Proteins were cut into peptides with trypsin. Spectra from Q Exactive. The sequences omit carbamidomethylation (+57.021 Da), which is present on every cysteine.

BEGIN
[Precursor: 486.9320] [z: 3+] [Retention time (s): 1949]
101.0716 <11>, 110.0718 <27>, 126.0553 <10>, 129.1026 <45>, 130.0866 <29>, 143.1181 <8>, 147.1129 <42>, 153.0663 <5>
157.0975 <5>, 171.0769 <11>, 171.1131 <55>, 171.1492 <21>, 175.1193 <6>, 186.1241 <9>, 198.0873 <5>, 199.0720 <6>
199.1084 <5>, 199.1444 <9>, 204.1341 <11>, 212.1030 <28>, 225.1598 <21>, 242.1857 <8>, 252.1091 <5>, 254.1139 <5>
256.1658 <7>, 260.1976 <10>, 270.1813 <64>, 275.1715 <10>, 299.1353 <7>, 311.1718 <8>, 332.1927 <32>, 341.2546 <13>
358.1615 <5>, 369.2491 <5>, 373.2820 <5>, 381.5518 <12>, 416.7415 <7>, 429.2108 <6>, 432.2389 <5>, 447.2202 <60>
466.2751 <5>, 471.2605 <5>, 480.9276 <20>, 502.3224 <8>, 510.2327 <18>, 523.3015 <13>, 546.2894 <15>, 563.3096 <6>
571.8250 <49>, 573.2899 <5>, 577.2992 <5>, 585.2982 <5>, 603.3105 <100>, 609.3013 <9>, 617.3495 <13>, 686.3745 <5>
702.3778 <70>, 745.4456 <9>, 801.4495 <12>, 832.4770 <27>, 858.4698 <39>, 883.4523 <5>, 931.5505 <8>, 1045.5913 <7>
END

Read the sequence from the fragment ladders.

The precursor at m/z 486.9320 with charge 3+ has a neutral mass of 1457.774 Da.

We read the y series from the C-terminus, starting from water plus a proton (19.018):
y1 147.1129: +128.0951 = K
y2 260.1976: +113.0847 = L/I
y3 373.2820: +113.0844 = L/I
y4 502.3224: +129.0404 = E
y5 617.3495: +115.0271 = D
y6 745.4456: +128.0961 = K
y7 832.4770: +87.0314 = S
y8 931.5505: +99.0735 = V
y9 1045.5913: +114.0408 = N
What remains between the final y ion and the whole peptide (MH+)? 413.19 = an unresolved gap

Result: [gap 413.19]NVSKDELLK, incomplete where a mass is shown. L is written for L/I.

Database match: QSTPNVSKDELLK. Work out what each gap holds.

Gap 413.19 -> QSTP (413.191)
Whole peptide: calculated 1457.773 Da, measured 1457.774.

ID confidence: secure
Marked peaks: 101.07 = a1; 129.10 = y1-18; 130.09 = y1-17; 147.11 = y1; 198.09 = b2-18; 199.07 = b2-17; 242.19 = y2-18; 260.20 = y2; 299.14 = b3-18; 311.17 = internal PNV; 358.16 = internal DEL; 373.28 = y3; 381.55 = y10^3; 416.74 = y7^2; 466.28 = y8^2; 480.93 = prec-18^3; 502.32 = y4; 510.23 = b5-18; 523.30 = y9^2; 563.31 = y10-17^2; 571.83 = y10^2; 609.30 = b6-18; 617.35 = y5; 745.45 = y6; 832.48 = y7; 931.55 = y8; 1045.59 = y9